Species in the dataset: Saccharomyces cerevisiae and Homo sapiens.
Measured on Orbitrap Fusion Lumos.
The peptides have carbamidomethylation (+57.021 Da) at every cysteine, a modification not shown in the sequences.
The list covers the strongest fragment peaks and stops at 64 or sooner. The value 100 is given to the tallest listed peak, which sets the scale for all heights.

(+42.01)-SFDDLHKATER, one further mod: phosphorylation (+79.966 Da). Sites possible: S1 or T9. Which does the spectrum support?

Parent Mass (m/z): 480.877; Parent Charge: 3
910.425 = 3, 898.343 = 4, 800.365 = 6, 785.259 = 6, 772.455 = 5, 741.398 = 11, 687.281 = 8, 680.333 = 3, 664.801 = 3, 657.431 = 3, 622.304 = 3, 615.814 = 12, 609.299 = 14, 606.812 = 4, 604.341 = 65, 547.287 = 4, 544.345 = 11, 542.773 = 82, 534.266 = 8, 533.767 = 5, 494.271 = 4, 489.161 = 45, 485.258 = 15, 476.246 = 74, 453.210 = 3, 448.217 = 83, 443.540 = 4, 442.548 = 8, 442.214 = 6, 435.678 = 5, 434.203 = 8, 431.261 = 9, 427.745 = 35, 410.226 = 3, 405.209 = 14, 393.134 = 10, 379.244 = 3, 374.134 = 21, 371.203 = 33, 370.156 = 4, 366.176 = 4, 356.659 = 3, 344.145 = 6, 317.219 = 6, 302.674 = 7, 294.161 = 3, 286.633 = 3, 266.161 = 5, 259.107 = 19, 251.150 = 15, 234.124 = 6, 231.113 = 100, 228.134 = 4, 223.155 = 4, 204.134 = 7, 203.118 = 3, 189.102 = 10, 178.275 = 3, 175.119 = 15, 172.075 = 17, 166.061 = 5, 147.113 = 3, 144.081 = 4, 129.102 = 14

The site is S1, and the peptide is written (+42.01)-S(+79.97)FDDLHKATER. Compatible with y7++ at 427.745, y9++ at 542.773 and y5 at 604.341: S1. Not compatible: T9.

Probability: 0.99
What each peak is: [(175.119, "y1"), (223.155, "int(LH-CO)"), (251.150, "int(LH)"), (259.107, "b2-H3PO4"), (266.161, "int(HK)"), (294.161, "y5-NH3++"), (302.674, "y5++"), (344.145, "int(DDL)"), (366.176, "int(DLH)"), (370.156, "b6-H3PO4++"), (371.203, "y6++"), (374.134, "b3-H3PO4"), (379.244, "int(LHK)"), (405.209, "y3"), (427.745, "y7++"), (434.203, "b7-H3PO4++"), (448.217, "parent-H3PO4+++"), (476.246, "y4"), (485.258, "y8++"), (489.161, "b4-H3PO4"), (494.271, "int(DLHK)"), (533.767, "y9-H2O++"), (542.773, "y9++"), (604.341, "y5"), (741.398, "y6")]